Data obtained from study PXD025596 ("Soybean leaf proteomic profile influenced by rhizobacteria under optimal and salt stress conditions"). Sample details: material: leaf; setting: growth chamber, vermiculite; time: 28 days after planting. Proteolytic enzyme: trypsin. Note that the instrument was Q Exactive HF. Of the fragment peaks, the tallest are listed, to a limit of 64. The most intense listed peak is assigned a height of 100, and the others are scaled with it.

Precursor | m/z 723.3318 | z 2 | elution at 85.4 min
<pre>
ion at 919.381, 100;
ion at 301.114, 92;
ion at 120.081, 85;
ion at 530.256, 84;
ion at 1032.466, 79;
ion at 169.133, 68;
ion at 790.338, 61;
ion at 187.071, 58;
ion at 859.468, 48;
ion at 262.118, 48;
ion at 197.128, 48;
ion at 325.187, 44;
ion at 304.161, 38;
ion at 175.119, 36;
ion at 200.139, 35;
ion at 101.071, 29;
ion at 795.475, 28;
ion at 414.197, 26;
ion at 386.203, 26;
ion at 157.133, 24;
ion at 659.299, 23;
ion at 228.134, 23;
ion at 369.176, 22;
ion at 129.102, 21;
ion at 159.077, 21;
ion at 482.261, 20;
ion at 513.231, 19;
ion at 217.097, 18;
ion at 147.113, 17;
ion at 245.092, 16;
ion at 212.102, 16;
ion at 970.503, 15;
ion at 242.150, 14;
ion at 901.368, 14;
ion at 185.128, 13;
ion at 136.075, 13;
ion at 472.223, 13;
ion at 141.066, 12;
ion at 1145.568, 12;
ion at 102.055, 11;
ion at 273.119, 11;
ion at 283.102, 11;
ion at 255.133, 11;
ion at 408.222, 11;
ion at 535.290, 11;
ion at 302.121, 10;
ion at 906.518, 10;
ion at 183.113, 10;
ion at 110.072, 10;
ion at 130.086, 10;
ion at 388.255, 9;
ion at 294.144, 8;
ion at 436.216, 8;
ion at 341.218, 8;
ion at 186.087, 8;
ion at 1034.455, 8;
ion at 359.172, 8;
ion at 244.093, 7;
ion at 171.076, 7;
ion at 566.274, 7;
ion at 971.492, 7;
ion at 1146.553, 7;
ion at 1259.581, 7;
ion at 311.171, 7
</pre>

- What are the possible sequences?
  GENLLEMEPEER
Estimated confidence: secure

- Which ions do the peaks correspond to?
  y1 175.12
y2 304.16
y4 530.26
y5 659.30
y6 790.34
y7 919.38
y8 1032.47
y10 1259.58
b2 187.07
b3 301.11
b4 414.20
y4-NH3 513.23
y7-H2O 901.37
b3-H2O 283.10
a2 159.08
a3 273.12
a4 386.20
int(NL-CO) 200.14
int(NL) 228.13
int(EN) 244.09
int(NLL) 341.22
imm(E) 102.06
Further peaks fit a co-eluting peptide: FNPVQPNIM[+15.9949]LQK (2+), giving y1 147.11, b2 262.12, b3 359.17, y3 388.26, y4 535.29, y7 859.47